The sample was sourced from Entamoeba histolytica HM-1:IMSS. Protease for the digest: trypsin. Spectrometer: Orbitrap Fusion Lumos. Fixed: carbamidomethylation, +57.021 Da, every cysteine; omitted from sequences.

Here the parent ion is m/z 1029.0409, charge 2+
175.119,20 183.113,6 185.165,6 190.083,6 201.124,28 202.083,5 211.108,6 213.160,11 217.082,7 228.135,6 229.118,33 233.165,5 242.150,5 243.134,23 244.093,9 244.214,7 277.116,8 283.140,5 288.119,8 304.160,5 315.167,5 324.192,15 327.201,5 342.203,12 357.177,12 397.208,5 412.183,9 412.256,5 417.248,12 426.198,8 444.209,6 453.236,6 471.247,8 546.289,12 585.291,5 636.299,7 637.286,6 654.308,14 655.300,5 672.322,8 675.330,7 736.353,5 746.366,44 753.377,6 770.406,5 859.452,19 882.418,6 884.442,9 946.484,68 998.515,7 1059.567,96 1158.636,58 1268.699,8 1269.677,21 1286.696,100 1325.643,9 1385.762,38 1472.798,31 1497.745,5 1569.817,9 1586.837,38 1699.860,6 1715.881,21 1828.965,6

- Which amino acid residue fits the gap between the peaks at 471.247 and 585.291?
  The distance between the peaks is 114.044, which fits the residue mass of asparagine (N), 114.043.

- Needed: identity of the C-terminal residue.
  R, that is, arginine.

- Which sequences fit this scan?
    EVLENSVQVLSIAEELER 99%

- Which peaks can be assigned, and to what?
  y_1 at 175.119; y_2 at 304.160; y_3 at 417.248; y_4 at 546.289; y_5 at 675.330; y_6 at 746.366; y_7 at 859.452; y_8 at 946.484; y_9 at 1059.567; y_10 at 1158.636; y_11 at 1286.696; y_12 at 1385.762; y_13 at 1472.798; y_14 at 1586.837; y_15 at 1715.881; y_16 at 1828.965; b_2 at 229.118; b_3 at 342.203; b_4 at 471.247; b_5 at 585.291; b_6 at 672.322; b_9 at 998.515; y_11-NH3 at 1269.677; y_14-NH3 at 1569.817; b_2-H2O at 211.108; b_3-H2O at 324.192; b_4-H2O at 453.236; b_6-H2O at 654.308; b_6-NH3 at 655.300; b_7-H2O at 753.377; b_8-NH3 at 882.418; a_2 at 201.124; int. VL-CO at 185.165; int. NS at 202.083; int. VL at 213.160; int. VQ at 228.135; int. LE at 243.134; int. EN at 244.093; int. SVQ at 315.167; int. VQV at 327.201; int. LEN at 357.177; int. LENS at 444.209

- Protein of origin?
  Uncharacterized protein (EHI_044790, C4LT98), residues 108 to 125.

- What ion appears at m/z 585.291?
  What appears at m/z 585.291 is b_5, namely the first 5 residues (EVLEN), charge 1+.